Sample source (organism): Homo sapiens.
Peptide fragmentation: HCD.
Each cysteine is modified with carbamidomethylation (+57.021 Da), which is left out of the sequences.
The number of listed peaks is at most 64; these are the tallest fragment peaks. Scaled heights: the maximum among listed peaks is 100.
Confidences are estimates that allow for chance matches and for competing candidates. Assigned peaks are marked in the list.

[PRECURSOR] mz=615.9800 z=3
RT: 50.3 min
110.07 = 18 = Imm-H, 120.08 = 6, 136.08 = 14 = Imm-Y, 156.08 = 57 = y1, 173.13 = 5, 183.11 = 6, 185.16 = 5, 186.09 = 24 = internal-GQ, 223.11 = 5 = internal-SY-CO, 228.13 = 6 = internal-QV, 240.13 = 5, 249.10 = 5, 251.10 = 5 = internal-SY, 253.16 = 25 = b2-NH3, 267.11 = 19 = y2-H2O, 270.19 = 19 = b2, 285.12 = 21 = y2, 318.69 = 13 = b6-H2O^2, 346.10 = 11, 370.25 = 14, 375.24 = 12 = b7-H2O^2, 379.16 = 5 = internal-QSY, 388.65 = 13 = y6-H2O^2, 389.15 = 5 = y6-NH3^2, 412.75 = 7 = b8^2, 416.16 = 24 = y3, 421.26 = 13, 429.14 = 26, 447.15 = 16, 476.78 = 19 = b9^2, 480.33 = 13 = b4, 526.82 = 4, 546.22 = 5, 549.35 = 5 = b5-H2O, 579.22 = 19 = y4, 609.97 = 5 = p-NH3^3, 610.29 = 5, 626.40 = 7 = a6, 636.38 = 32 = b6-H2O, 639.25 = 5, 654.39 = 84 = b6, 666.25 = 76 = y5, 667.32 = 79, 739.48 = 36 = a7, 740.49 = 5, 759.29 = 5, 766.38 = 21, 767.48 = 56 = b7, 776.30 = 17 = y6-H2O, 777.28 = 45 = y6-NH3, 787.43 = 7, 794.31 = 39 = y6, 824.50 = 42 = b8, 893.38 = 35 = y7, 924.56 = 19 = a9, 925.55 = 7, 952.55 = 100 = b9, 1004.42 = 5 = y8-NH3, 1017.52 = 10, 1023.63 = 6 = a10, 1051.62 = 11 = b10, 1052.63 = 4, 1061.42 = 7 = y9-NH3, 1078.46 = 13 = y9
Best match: IRPISSIGQVQSYMEH via the M+1 peak - probable
Modifications: none; Chemical formula: C80H129N23O25S; Theoretical neutral mass: 1843.9251 Da; Share of listed intensity explained: 79%; Bonds covered: 12 of 15; Species: Homo sapiens; Residues the ladder does not order: I1-R2, P3-I4